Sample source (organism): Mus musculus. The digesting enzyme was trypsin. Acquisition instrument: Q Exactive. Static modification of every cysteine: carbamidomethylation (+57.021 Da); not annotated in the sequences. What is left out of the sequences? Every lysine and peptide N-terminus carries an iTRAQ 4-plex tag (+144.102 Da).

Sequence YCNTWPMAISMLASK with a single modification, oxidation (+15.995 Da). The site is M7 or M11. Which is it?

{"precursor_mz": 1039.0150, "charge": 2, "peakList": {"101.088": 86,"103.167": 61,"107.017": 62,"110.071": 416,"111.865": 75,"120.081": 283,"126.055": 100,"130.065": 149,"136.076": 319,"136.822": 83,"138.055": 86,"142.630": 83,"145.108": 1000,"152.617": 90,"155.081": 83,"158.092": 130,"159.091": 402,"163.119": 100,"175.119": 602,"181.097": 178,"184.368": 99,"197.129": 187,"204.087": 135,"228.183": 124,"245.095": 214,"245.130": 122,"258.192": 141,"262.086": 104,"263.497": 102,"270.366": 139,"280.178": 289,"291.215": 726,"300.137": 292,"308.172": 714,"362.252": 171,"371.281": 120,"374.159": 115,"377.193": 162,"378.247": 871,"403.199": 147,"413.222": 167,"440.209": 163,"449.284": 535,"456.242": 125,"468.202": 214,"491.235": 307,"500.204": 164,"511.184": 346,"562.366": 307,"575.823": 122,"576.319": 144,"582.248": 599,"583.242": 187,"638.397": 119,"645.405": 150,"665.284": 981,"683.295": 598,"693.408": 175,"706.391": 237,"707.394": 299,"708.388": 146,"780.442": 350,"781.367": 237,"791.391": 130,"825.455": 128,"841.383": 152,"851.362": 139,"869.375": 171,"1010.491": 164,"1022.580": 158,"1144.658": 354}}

The site that agrees with y5 at 693.408 and y6 at 780.442 is M7 and not M11. It is on M7, making the peptide YCNTWPM(+15.99)AISMLASK.

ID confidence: 0.99
Matched peaks:
| m/z | ion |
|---|---|
| 145.108 | whole tag |
| 665.284 | b4-H2O |
| 378.247 | y2 |
| 291.215 | y1 |
| 308.172 | b1 |
| 582.248 | b3 |
| 683.295 | b4 |
| 449.284 | y3 |
| 159.091 | imm W |
| 1144.658 | y10-CH4SO |
| 780.442 | y6 |
| 136.076 | imm Y |
| 562.366 | y4 |
| 280.178 | a1 |
| 245.095 | PM(+15.99) internal |
| 468.202 | b2 |
| 693.408 | y5 |
| 869.375 | b5 |
| 440.209 | a2 |
| 841.383 | a5 |
| 403.199 | AISM internal |
| 851.362 | b5-H2O |
| 245.130 | ML internal |